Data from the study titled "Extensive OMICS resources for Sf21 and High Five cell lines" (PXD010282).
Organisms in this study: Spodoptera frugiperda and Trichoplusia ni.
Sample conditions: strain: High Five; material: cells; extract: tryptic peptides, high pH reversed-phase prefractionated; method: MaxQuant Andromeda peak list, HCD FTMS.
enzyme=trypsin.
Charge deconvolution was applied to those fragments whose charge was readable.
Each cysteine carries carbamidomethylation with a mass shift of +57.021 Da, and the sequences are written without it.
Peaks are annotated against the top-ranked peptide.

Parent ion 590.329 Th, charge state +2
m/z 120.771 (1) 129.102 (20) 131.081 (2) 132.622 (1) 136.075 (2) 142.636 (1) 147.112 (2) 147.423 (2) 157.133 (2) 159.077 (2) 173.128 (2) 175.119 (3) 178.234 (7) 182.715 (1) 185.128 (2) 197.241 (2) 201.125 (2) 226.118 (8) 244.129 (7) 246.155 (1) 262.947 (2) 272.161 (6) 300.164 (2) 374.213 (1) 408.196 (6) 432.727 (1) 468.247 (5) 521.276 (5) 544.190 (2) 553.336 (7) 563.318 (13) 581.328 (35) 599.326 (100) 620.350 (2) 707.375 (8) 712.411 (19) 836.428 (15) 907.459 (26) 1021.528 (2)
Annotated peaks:
175.119  y1+ +R
246.155  y2+ +A
374.213  y3+ +Q
599.326  y5+ +PQ
300.164  y5++
712.411  y6+ +L
468.247  b4+
581.328  b5+ +L
563.318  b5-H2O+
553.336  a5+
226.118  internal PQ
244.129  internal DK
Putative peptide: (-17.03)-QLDKLPQQAR
Posterior probability: 99%
Modified residues: cyclisation to pyroglutamate on the N-terminus | Molecular formula: C51H86N16O16 | Cleavages seen: 5 of 9 | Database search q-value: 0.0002 | Residues whose order the peaks leave open: Q1-K4, P6-Q7